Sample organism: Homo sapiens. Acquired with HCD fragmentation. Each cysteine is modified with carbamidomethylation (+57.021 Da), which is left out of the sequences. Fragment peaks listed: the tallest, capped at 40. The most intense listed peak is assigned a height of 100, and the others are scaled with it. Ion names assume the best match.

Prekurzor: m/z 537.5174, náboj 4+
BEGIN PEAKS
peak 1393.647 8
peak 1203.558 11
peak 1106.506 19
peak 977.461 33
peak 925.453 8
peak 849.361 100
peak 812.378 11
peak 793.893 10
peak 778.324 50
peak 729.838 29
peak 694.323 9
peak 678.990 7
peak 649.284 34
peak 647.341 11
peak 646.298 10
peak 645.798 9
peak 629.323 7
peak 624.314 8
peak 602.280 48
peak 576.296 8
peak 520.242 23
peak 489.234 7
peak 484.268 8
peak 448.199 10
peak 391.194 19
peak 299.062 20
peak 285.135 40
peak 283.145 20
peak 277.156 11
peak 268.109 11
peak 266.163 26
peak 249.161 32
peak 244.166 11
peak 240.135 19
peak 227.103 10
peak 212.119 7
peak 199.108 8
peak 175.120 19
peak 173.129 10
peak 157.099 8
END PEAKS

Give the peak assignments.
175.120 [y1] | 391.194 [y3] | 520.242 [y4] | 649.284 [y5] | 778.324 [y6] | 849.361 [y7] | 977.461 [y8] | 489.234 [y8(2+)] | 1106.506 [y9] | 1203.558 [y10] | 602.280 [y10(2+)] | 645.798 [y11(2+)] | 694.323 [y12(2+)] | 729.838 [y13(2+)] | 793.893 [y14(2+)] | 624.314 [y16(3+)] | 277.156 [b2] | 249.161 [a2] | 199.108 [int(PE-28)] | 227.103 [int(PE)] | 266.163 [int(HK)] | 285.135 [int(FH)] | 448.199 [int(YFH)] | 484.268 [int(FHKA)] | 576.296 [int(YFHK)] | 646.298 [y11(2+) M+1]

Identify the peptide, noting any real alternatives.
IYFHKAPSPEKAEEESER, probability 0.99

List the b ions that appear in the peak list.
b2.

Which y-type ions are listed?
y1, y3, y4, y5, y6, y7, y8, y9, y10, y11, y12, y13, y14 and y16.